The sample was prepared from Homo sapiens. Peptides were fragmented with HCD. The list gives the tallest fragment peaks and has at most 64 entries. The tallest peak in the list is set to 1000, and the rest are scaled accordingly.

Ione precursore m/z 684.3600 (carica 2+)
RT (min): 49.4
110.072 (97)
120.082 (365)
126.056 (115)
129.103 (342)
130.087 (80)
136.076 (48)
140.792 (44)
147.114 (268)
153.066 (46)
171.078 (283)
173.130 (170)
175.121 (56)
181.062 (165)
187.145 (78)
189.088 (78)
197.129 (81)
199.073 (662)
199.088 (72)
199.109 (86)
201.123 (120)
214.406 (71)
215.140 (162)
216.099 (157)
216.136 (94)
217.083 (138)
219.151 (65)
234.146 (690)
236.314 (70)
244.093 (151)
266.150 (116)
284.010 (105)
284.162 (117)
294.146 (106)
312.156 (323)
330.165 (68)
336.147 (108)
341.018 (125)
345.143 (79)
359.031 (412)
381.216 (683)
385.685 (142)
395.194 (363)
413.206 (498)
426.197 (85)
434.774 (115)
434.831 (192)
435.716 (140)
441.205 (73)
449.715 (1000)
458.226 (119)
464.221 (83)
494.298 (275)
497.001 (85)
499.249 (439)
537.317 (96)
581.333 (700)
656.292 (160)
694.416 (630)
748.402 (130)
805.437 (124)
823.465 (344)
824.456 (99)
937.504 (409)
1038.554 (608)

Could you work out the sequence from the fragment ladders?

In neutral form, the 2+ precursor at m/z 684.3600 has a mass of 1366.705 Da.

Stepping through the y ions from the C-terminus, beginning from water plus a proton (19.018):
y1 147.114: +128.096 = K
y2 234.146: +87.032 = S
y3 381.216: +147.070 = F
y4 494.298: +113.082 = L/I
y5 581.333: +87.035 = S
y6 694.416: +113.083 = L/I
y7 823.465: +129.049 = E
y8 937.504: +114.039 = N
y9 1038.554: +101.050 = T
Going from the last y ion to the whole peptide (MH+): 329.16 = a stretch of undetermined residues

b-ion series, N-terminus onward, starting at 1.007 (a proton):
b2 217.083: +216.076 = maybe D + T, or E + S; order not shown
b3 330.165: +113.082 = L/I

These steps get as far as [gap 216.076]LTNELSLFSK, leaving the gaps open. Mass does not tell L from I, so L stands for either.

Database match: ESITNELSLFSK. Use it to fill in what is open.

216.076: ES, 216.075 by calculation
The whole peptide comes to 1366.698 Da, against 1366.705 measured.

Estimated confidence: 99%
Peak identities:
581.333 y5
234.146 y2
381.216 y3
199.073 b2-H2O
694.416 y6
1038.554 y9
413.206 b4-H2O
937.504 y8
120.082 Imm-F
823.465 y7
129.103 y1-H2O
312.156 b3-H2O
494.298 y4
147.114 y1
173.130 int. SI-CO
215.140 int. IT
656.292 b6-H2O
216.099 int. TN
244.093 int. NE
217.083 b2
201.123 int. SI
458.226 int. ITNE
216.136 y2-H2O
197.129 int. IT-H2O
130.087 y1-NH3
345.143 int. TNE
187.145 int. IT-CO
189.088 a2
330.165 b3